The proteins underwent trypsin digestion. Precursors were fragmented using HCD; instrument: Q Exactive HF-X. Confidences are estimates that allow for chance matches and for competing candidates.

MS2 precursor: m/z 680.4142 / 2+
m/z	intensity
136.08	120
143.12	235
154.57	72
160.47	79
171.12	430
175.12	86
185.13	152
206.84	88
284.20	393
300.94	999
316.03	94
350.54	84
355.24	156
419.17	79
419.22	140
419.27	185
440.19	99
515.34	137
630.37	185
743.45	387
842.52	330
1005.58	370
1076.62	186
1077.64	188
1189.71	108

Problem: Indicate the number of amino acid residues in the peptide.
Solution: 12 residues.

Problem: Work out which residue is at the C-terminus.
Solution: Arginine (R)

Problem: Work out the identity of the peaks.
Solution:
175.12: y1
515.34: y4
630.37: y5
743.45: y6
842.52: y7
1005.58: y8
1076.62: y9
1189.71: y10
171.12: b2
284.20: b3
355.24: b4
143.12: a2
185.13: int. LA
136.08: Imm-Y

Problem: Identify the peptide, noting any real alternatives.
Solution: AVLAYVLDNILR, probability 0.99